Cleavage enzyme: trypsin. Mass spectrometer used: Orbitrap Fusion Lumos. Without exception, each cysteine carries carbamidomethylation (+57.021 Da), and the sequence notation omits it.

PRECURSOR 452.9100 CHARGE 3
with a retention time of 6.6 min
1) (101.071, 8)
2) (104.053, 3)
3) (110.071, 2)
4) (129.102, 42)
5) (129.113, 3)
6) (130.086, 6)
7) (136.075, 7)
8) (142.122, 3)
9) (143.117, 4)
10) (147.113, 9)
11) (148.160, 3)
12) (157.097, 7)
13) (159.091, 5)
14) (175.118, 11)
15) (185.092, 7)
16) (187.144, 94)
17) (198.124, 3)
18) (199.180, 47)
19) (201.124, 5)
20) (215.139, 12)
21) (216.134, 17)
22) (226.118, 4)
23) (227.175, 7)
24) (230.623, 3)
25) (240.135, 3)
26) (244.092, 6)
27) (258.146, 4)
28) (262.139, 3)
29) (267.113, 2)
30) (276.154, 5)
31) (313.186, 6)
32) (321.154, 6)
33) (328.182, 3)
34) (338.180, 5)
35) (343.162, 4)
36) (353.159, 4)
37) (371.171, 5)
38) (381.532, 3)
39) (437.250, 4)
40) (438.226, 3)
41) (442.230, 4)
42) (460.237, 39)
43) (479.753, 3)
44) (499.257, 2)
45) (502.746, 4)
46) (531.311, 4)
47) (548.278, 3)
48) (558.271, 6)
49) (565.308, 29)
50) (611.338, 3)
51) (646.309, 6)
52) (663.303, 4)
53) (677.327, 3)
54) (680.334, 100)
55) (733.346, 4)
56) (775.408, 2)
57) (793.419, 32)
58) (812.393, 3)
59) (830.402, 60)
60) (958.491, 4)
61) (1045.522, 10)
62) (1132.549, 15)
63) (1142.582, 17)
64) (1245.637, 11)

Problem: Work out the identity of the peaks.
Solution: 147.11: y1 | 276.15: y2 | 460.24: y4 | 230.62: y4++ | 646.31: y5 | 733.35: y6 | 830.40: y7 | 958.49: y8 | 479.75: y8++ | 1045.52: y9 | 1142.58: y10 | 381.53: y10+++ | 215.14: b2 | 129.10: y1-H2O | 130.09: y1-NH3 | 258.15: y2-H2O | 442.23: y4-H2O | 812.39: y7-H2O | 187.14: a2 | 313.19: internal PSK | 353.16: internal PSW-H2O | 371.17: internal PSW | 159.09: imm(W)

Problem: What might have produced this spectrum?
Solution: TLPSKPSWPSEK (0.99)
Likely co-fragmented peptide: IIDQVYR (2+), giving 175.12: y1 | 227.18: b2 | 338.18: y2 | 437.25: y3 | 565.31: y4 | 680.33: y5 | 793.42: y6